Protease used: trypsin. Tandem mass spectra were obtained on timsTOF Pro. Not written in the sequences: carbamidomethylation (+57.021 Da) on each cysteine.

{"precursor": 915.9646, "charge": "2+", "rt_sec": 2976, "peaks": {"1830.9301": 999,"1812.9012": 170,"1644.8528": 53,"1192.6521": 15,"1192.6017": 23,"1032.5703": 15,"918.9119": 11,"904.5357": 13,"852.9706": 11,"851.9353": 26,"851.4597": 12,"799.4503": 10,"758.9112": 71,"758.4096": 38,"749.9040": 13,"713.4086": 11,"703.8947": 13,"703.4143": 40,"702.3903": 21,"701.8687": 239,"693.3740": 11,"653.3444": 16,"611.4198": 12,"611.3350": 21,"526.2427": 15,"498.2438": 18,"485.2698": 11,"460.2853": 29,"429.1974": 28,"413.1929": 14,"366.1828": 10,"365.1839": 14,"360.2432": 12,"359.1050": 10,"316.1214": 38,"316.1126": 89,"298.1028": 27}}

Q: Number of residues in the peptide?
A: Number of residues: 16.

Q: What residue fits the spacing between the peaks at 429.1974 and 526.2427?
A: For a gap of 97.0453, the match is proline (P), with residue mass 97.0528.

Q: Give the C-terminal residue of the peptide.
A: Arginine, symbol R.

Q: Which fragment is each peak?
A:
mz,ion
1830.9301,precursor
701.8687,y12^2+
316.1126,b3
1644.8528,y14
703.4143,y6
758.4096,y13^2+
460.2853,y4
429.1974,b4
298.1028,b3-18
1192.6017,y10
653.3444,y11^2+
526.2427,b5
1032.5703,y9
749.9040,y13-17^2+

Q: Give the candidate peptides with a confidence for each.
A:
1) EGELPICESLKDTIAR | 0.99

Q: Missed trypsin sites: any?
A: Yes, 1; the enzyme did not cut after K11.

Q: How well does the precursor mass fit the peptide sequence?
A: The calculated m/z comes out at 915.9669, for an error of -2.5 ppm.